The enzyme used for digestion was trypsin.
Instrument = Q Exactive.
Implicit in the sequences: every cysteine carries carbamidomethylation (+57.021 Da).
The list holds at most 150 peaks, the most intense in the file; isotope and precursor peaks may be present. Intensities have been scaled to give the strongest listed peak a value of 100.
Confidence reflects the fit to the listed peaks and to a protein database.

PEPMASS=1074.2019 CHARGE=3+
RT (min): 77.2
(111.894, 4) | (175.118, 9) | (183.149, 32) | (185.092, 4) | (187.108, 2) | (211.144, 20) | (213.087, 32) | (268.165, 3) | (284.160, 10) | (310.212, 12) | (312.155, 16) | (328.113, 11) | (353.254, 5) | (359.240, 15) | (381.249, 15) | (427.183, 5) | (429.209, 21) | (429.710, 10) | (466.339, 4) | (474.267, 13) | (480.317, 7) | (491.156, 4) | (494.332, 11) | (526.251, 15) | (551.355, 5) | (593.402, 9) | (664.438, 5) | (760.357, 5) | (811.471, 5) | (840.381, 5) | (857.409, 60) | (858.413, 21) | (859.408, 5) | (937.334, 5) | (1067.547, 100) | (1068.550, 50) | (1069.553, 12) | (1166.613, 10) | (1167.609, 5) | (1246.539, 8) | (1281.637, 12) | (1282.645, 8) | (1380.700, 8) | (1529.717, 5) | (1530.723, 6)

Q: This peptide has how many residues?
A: Its length is 30 residues.

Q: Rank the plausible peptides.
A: LGIPIVAM[Oxidation]LDTNCDPDVVDVPIPGNDDAIR [98%]

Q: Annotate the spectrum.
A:
y1 175.118
int. IP-28 183.149
int. DP-28 185.092
int. IP 211.144
int. DP 213.087
int. GIP 268.165
int. PIV 310.212
int. PDV 312.155
int. DPD 328.113
a4 353.254
y3 359.240
b4 381.249
int. DPDV 427.183
y8(2+) 429.209
y8(2+)+i 429.710
a5 466.339
y4 474.267
int. DTNC 491.156
b5 494.332
int. PDVVD 526.251
b6 593.402
b7 664.438
y7 760.357
b8 811.471
y8-17 840.381
y8 857.409
y8+i 858.413
y10 1067.547
y10+i 1068.550
y10+2i 1069.553
y11 1166.613
y11+i 1167.609
y12 1281.637
y12+i 1282.645
y13 1380.700
b14 1529.717
b14+i 1530.723